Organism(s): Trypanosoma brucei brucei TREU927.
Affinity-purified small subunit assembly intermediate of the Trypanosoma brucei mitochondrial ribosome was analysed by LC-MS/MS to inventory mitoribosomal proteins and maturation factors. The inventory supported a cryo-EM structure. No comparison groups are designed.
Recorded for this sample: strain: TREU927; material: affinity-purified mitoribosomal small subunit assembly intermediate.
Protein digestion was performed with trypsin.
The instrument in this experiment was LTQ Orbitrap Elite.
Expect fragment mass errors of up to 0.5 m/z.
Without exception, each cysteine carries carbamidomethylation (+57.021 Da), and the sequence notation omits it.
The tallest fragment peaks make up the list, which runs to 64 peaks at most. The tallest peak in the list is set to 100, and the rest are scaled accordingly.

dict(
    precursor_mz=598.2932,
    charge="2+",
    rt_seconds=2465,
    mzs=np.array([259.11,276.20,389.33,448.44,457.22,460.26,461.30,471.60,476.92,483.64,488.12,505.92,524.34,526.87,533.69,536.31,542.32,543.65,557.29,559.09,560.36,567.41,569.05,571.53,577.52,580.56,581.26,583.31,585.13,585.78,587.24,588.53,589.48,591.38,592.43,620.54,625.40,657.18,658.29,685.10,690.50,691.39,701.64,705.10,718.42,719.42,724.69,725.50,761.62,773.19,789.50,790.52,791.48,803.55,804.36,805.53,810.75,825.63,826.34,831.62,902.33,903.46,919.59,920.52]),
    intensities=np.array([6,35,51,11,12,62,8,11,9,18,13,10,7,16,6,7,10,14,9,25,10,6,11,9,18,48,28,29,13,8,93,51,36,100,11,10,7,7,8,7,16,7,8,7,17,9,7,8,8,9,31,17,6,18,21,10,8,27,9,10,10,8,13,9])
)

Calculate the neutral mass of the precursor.
Computed: 1194.572 Da. Method: (m/z − 1.00728) × 2.

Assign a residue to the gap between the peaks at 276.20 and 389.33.
With a residue mass of 113.08, leucine or isoleucine (L/I) matches the gap of 113.13.

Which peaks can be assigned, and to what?
276.20: y2 +TR, 389.33: y3 +L, 460.26: y4 +A, 591.38: y5 +M, 690.50: y6 +V, 804.36: y7 +N, 919.59: y8 +D, 488.12: b4-H2O, 587.24: b5-H2O, 718.42: b6-H2O, 461.30: y4 iso1, 592.43: y5 iso1, 691.39: y6 iso1, 719.42: b6-H2O iso1, 805.53: y7 iso1

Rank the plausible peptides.
1. EFDNVMALTR (confidence 99%)

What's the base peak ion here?
mz=591.38; ion=y5; description=the last 5 residues (MALTR), charge 1+

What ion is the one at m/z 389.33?
That peak, m/z 389.33, is y3: the last 3 residues (LTR), charge 1+.

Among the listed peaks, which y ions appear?
y2, y3, y4, y5, y6, y7 and y8.

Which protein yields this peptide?
Uncharacterized protein (Tb09.160.1310, Q38FQ5), residues 105 to 114.